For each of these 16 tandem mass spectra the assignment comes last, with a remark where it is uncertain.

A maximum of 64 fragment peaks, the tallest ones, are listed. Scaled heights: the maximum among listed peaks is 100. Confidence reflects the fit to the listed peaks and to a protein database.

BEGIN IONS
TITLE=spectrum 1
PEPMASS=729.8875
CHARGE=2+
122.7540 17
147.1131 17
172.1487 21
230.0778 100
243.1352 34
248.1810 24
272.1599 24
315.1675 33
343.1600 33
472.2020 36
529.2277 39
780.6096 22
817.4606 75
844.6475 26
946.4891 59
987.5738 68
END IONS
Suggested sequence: [+43.0058]-DALEGILSEIVEK
Estimated confidence: 90%
Assignments: y1+ (147.11); y7+ (817.46); y9+ (987.57); b2+ (230.08); b3+ (343.16); b4+ (472.20); b5+ (529.23); a3+ (315.17); int. LE (243.14)

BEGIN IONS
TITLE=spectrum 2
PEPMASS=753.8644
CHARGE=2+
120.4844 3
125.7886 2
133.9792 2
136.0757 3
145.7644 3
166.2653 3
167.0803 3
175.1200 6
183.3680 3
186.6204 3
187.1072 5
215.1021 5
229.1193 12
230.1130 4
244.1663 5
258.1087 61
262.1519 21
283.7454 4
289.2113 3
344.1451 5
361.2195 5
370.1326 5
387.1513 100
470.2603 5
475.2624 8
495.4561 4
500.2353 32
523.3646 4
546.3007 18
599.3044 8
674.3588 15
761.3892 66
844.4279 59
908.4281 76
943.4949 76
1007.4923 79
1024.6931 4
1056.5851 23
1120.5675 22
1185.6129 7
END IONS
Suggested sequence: [+43.0058]-DVEIVM[+15.9949]SQANVSR
Estimated confidence: 85%
Assignments: y1+ (175.12); y2+ (262.15); y3+ (361.22); y4+ (475.26); y5+ (546.30); y6+ (674.36); y7+ (761.39); y8+ (908.43); y9+ (1007.49); b2+ (258.11); b3+ (387.15); b4+ (500.24); b5+ (599.30); y8-CH4SO+ (844.43); y9-CH4SO+ (943.49); y10-CH4SO+ (1056.59); a2+ (230.11); int. VS (187.11); int. VE (229.12)

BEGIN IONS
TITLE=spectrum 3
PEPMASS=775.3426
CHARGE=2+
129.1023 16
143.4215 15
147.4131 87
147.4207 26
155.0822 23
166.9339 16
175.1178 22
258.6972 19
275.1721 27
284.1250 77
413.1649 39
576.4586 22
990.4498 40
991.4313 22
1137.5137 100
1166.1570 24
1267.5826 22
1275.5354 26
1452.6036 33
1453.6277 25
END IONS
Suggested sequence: PGEEFDEERADGAK
Estimated confidence: 90%
Assignments: y3+ (275.17); y9+ (990.45); y10+ (1137.51); y13+ (1452.60); b2+ (155.08); b3+ (284.13); b4+ (413.16); b11+ (1275.54); y1-H2O+ (129.10)

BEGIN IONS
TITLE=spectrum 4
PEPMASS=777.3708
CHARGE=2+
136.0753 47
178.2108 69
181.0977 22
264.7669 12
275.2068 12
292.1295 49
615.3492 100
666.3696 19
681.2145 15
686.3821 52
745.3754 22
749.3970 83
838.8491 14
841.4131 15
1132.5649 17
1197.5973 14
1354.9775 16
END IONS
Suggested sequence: YQEEM[+15.9949]GIAPDQKK via the M+1 peak
Estimated confidence: 90%
Assignments: y2+ (275.21); y5+ (615.35); y6+ (686.38); y10+ (1132.56); b2+ (292.13); immonium Y (136.08)

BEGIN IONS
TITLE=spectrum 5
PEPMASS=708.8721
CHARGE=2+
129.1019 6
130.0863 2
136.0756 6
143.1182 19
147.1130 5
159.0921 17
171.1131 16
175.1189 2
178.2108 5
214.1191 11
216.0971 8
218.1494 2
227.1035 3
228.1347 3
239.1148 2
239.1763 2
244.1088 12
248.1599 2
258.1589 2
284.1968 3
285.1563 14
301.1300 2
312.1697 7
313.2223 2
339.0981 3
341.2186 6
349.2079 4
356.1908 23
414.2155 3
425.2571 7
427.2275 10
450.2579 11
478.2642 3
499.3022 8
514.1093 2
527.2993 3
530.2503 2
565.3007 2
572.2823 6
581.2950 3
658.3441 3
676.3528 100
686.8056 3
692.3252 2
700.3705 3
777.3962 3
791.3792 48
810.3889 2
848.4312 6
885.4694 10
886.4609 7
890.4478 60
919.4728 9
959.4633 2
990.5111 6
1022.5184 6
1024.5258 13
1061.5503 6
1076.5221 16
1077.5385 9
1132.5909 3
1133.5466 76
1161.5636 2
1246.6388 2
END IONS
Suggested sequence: GLLGWVDPETTTK
Estimated confidence: 99%
Assignments: y1+ (147.11); y2+ (248.16); y3+ (349.21); y4+ (450.26); y6+ (676.35); y7+ (791.38); y8+ (890.45); y9+ (1076.52); y10+ (1133.55); y11+ (1246.64); b2+ (171.11); b3+ (284.20); b4+ (341.22); b5+ (527.30); y1-H2O+ (129.10); y1-NH3+ (130.09); y6-H2O+ (658.34); y9-NH3++ (530.25); a2+ (143.12); a4+ (313.22); a5+ (499.30); int. PE (227.10); int. GW (244.11); immonium W (159.09)

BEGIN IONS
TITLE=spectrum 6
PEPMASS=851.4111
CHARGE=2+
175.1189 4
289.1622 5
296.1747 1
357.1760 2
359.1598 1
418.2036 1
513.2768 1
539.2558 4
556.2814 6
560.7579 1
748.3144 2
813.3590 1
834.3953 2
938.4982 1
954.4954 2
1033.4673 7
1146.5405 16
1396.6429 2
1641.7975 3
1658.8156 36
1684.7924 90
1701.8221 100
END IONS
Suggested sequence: [+43.0058]-RLQDIGVENSEENR
Estimated confidence: 40%
Assignments: y1+ (175.12); y2+ (289.16); y3+ (418.20); y6+ (748.31); y9+ (1033.47); y10+ (1146.54); b4+ (556.28); b8+ (954.50); b2-NH3+ (296.17); b4-NH3+ (539.26); b12-NH3+ (1396.64); prec+ (1701.82)

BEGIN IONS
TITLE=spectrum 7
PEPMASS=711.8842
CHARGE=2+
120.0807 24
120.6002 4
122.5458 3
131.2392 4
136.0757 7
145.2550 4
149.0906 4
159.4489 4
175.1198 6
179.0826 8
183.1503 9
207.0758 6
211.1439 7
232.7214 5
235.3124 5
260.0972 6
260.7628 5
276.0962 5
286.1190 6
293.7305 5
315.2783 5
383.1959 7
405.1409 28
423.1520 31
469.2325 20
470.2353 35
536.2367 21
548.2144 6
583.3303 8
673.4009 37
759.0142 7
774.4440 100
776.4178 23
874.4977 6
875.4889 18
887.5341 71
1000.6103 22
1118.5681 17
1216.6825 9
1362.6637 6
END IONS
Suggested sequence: [+43.0058]-YSELITGLQTVR
Estimated confidence: 90%
Assignments: y1+ (175.12); y6+ (673.40); y7+ (774.44); y8+ (887.53); y9+ (1000.61); y11+ (1216.68); b1+ (207.08); b3+ (423.15); b4+ (536.24); b2-H2O+ (276.10); b3-H2O+ (405.14); a1+ (179.08); immonium Y (136.08)

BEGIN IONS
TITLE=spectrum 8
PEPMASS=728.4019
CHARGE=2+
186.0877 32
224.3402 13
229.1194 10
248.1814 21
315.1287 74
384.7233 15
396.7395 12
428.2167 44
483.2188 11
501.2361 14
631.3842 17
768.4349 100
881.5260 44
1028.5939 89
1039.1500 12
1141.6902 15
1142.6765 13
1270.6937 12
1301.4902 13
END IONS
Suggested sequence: [+43.0058]-AAEIFIHELTLR
Estimated confidence: 85%
Assignments: y5+ (631.38); y6+ (768.43); y6++ (384.72); y7+ (881.53); y8+ (1028.59); y9+ (1141.69); y10+ (1270.69); b2+ (186.09); b3+ (315.13); b4+ (428.22)

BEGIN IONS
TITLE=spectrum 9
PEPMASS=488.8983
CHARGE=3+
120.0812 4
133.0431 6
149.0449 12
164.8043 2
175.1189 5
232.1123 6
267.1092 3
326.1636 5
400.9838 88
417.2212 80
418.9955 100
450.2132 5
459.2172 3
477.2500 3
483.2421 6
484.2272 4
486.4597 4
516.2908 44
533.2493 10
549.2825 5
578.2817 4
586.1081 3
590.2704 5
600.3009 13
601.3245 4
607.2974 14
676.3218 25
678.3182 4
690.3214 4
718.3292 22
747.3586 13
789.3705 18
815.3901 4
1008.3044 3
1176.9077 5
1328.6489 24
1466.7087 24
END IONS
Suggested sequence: FRNN[+0.9840]GQAC[+57.0215]VGANR
Estimated confidence: 85%
Runners-up: FRN[+0.9840]NGQAC[+57.0215]VGANR, 15%
The fragments leave the site open.
Assignments under the best match: y1+ (175.12); y4+ (417.22); y5+ (516.29); y6+ (676.32); y7+ (747.36); b4+ (533.25); b5+ (590.27); b6+ (718.33); b7+ (789.37); immonium F (120.08); immonium C(cam) (133.04)

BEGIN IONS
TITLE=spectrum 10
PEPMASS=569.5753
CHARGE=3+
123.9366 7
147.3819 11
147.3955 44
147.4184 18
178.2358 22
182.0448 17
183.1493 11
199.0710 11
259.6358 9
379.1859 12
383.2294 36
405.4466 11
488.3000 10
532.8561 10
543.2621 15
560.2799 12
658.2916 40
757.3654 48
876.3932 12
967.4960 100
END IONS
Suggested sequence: DM[+15.9949]DTC[+57.0215]TPIVN[+0.9840]GHSSR
Estimated confidence: 90%
Assignments: y5+ (543.26); y6+ (658.29); y7+ (757.37); y7++ (379.19); y9+ (967.50); b2-CH4SO+ (199.07)

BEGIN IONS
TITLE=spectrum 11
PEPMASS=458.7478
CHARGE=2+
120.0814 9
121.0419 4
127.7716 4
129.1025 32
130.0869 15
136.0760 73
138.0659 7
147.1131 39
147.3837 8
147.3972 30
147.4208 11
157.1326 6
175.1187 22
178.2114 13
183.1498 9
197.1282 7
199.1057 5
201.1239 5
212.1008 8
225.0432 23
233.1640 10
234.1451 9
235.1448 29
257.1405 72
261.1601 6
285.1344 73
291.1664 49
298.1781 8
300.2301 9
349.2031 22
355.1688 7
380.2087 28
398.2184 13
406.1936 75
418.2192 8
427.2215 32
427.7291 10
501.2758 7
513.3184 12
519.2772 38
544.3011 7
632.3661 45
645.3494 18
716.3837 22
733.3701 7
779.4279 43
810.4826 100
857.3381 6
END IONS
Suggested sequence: HFILN[+0.9840]GSK
Estimated confidence: 99%
Assignments: y1+ (147.11); y2+ (234.15); y3+ (291.17); y4+ (406.19); y5+ (519.28); y6+ (632.37); y7+ (779.43); b2+ (285.13); b3+ (398.22); y1-H2O+ (129.10); y1-NH3+ (130.09); b3-H2O+ (380.21); a2+ (257.14); int. FI-CO (233.16); int. FI (261.16); immonium F (120.08)

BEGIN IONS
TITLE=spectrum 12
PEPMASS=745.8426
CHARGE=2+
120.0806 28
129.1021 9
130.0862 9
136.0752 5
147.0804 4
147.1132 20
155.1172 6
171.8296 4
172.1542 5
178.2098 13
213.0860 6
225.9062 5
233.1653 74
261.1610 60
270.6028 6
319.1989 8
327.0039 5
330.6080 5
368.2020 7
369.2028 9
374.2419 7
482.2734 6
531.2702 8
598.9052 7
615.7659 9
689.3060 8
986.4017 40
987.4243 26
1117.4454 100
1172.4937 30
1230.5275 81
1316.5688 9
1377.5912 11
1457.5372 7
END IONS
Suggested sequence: LFLMSWC[+57.0215]PDTAK with a sodium ion in place of a proton (+21.982 Da); the site is not settled
Estimated confidence: 90%
Assignments: y1+ (147.11); y3+ (319.20); y8+ (986.40); y9+ (1117.45); y10+ (1230.53); y10++ (615.77); y11+ (1377.59); y11++ (689.31); b2+ (261.16); b3+ (374.24); b9+ (1172.49); y1-H2O+ (129.10); y1-NH3+ (130.09); a2+ (233.17); immonium F (120.08)

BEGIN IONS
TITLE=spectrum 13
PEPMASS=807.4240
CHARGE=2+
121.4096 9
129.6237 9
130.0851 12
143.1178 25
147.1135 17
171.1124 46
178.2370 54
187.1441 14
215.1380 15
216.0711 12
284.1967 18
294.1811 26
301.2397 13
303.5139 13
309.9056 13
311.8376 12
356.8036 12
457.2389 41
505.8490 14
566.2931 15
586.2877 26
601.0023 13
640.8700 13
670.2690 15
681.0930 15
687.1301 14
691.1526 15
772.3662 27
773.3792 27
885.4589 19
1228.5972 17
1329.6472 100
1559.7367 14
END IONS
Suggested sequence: GLLTSQQLWEYFK via the M+1 peak
Estimated confidence: 99%
Assignments: y1+ (147.11); y2+ (294.18); y3+ (457.24); y4+ (586.29); y5+ (772.37); y6+ (885.46); y9+ (1228.60); y10+ (1329.65); b2+ (171.11); b3+ (284.20); y1-NH3+ (130.09); a2+ (143.12); int. LT-CO (187.14); int. LT (215.14)

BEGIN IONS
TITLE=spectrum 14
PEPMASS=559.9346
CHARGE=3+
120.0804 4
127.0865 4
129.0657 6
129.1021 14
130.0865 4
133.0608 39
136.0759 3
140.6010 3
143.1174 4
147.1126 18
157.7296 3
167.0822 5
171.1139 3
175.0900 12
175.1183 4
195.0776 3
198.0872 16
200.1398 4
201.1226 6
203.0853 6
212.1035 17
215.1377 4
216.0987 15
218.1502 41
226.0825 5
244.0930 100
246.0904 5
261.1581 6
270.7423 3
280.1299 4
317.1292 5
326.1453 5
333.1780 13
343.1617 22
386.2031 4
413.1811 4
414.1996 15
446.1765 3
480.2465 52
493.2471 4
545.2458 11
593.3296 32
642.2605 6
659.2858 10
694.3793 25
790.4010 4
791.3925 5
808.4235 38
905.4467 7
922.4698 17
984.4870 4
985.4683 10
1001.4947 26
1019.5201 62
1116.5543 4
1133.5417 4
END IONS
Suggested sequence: N[+0.9840]QVAMNPNNTIFDAK
Estimated confidence: 80%
Runners-up: NQ[+0.9840]VAMNPNNTIFDAK, 15%
The fragments leave the site open.
Assignments under the best match: y1+ (147.11); y2+ (218.15); y3+ (333.18); y4+ (480.25); y5+ (593.33); y6+ (694.38); y7+ (808.42); y8+ (922.47); y9+ (1019.52); b2+ (244.09); b3+ (343.16); b4+ (414.20); b5+ (545.25); b6+ (659.29); y1-H2O+ (129.10); y1-NH3+ (130.09); y2-H2O+ (200.14); y2-NH3+ (201.12); y7-NH3+ (791.39); y8-NH3+ (905.45); b2-H2O+ (226.08); b6-NH3+ (642.26); a2+ (216.10); a4+ (386.20); int. VA-CO (143.12); int. VA (171.11); int. AM-CO (175.09); int. AM (203.09); int. NP (212.10); int. TI (215.14); int. MN (246.09); int. IF (261.16); int. AMN (317.13); int. NPN (326.15); immonium F (120.08)

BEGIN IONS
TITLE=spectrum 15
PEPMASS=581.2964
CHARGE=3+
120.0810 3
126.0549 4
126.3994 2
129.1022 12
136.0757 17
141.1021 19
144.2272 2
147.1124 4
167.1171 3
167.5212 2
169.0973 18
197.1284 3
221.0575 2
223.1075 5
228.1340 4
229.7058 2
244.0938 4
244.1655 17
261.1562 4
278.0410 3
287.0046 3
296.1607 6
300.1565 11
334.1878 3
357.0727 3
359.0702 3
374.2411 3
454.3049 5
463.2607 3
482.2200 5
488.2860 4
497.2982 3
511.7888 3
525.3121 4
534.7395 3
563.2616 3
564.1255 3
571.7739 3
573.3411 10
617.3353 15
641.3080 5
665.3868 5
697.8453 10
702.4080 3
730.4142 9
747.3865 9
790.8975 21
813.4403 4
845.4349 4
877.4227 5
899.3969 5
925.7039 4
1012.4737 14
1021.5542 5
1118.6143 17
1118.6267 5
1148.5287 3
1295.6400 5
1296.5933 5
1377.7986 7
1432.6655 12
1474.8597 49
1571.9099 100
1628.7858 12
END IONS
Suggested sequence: IPVHFN[+0.9840]STDIENLNK
Estimated confidence: 95%
Assignments: y1+ (147.11); y2+ (261.16); y3+ (374.24); y4+ (488.29); y5+ (617.34); y6+ (730.41); y7+ (845.43); y10+ (1148.53); y12+ (1432.67); y14+ (1628.79); b9+ (1012.47); y1-H2O+ (129.10); y5-H2O++ (300.16); immonium F (120.08)

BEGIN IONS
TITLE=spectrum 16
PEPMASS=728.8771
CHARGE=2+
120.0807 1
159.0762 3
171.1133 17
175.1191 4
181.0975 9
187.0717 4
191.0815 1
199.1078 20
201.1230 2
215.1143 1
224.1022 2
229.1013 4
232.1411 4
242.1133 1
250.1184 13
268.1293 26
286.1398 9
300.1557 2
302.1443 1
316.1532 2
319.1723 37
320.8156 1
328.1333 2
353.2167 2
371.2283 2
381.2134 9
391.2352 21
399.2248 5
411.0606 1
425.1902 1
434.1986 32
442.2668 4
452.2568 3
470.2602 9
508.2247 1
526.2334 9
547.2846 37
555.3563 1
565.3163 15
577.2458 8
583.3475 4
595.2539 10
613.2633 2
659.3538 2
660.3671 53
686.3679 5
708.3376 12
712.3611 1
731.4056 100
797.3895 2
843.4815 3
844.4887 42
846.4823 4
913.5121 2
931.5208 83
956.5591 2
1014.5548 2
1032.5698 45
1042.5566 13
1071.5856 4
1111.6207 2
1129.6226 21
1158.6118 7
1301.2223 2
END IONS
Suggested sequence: C[+39.9949]LAPTSLALLDSGR
Estimated confidence: 70%
Assignments: y1+ (175.12); y2+ (232.14); y3+ (319.17); y4+ (434.20); y5+ (547.28); y6+ (660.37); y7+ (731.41); y8+ (844.49); y9+ (931.52); y10+ (1032.57); y11+ (1129.62); y11++ (565.32); b3+ (328.13); b4+ (425.19); b5+ (526.23); b6+ (613.26); b8+ (797.39); y2-NH3+ (215.11); y3-NH3+ (302.14); y9-H2O+ (913.51); y10-H2O+ (1014.55); y11-H2O+ (1111.62); b5-H2O+ (508.22); b6-H2O+ (595.25); b7-H2O+ (708.34); a2+ (229.10); int. PT-CO (171.11); int. PT-H2O (181.10); int. PT (199.11); int. SL (201.12); int. PTS-H2O (268.13); int. PTS (286.14); int. LDS (316.15); int. PTSL (399.22); int. PTSLA (470.26); int. PTSLAL (583.35)

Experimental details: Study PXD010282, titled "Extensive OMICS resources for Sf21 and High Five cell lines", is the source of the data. Species in the dataset: Spodoptera frugiperda and Trichoplusia ni. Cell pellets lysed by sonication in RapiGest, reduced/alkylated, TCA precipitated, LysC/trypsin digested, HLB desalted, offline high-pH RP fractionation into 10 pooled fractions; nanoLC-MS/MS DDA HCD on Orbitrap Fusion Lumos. Protein digestion was performed with trypsin. Charge deconvolution was applied to those fragments whose charge was readable.